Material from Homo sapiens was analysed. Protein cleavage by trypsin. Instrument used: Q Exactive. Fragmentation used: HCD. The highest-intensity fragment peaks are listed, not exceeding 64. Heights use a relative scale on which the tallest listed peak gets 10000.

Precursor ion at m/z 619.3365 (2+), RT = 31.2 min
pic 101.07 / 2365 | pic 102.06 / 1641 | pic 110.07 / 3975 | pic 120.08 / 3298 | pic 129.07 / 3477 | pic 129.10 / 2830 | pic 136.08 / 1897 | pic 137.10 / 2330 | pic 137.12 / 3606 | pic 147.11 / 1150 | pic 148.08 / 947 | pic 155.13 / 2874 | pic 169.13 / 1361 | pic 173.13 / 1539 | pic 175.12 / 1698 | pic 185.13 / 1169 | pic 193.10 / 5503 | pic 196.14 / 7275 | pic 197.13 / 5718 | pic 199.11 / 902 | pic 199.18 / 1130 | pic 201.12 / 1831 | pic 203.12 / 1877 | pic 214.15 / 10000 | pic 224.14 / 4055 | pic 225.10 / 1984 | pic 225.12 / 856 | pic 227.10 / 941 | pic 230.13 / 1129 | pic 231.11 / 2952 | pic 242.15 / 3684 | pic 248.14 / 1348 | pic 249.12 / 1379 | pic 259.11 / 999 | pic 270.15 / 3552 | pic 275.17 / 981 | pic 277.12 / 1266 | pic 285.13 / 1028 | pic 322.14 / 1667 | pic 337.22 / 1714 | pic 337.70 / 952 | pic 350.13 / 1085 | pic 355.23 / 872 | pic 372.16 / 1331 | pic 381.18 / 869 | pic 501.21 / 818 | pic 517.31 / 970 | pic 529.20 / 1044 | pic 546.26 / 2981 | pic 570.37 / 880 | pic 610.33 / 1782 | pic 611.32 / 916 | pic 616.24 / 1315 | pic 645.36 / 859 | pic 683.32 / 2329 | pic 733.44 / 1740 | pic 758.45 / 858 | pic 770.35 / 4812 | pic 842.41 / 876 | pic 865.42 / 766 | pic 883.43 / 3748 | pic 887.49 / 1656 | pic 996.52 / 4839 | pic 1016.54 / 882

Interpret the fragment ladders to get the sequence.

The precursor at m/z 619.3365, charge 2+, has a neutral mass of 1236.658 Da.

The y series goes from the C-terminus, and its starting value is water plus a proton (19.018):
y1 155.13: +136.11 = K(+8.01)
y2 270.15: +115.02 = D
y4 546.26: +276.11 = possibly E + F
y5 683.32: +137.06 = H
y6 770.35: +87.03 = S
y7 883.43: +113.08 = L/I
y8 996.52: +113.09 = L/I
The whole peptide (MH+) lies 241.15 above the last y ion, matching possibly L/I + Q

Reading the b ions from the N-terminus, with a proton (1.007) as the start:
b2 242.15: +241.14 = possibly L/I + Q
b3 355.23: +113.08 = L/I

These singly charged ions give only part of the sequence: [241.14 Da]LLSH[276.11 Da]DK[Label:13C(6)15N(2)]. Any L could be I.

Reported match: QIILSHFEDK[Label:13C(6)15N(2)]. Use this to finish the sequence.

QI accounts for the 241.14 gap (calc. 241.143).
FE accounts for the 276.11 gap (calc. 276.111).
Its calculated mass is 1236.659 Da, and the precursor gives 1236.658.

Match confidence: confident
Annotation: 155.13: y1+, 270.15: y2+, 546.26: y4+, 683.32: y5+, 770.35: y6+, 883.43: y7+, 996.52: y8+, 242.15: b2+, 355.23: b3+, 137.12: y1-H2O+, 381.18: y3-H2O+, 865.42: y7-H2O+, 224.14: b2-H2O+, 225.12: b2-NH3+, 337.22: b3-H2O+, 337.70: b6-H2O++, 101.07: a1+, 214.15: a2+, 610.33: prec-H2O++, 173.13: LS-CO internal, 201.12: LS internal, 225.10: SH internal, 249.12: FE-CO internal, 259.11: FE-H2O internal, 277.12: FE internal, 285.13: HF internal, 372.16: SHF internal, 501.21: SHFE internal, 529.20: HFED internal, 102.06: immonium E, 110.07: immonium H, 120.08: immonium F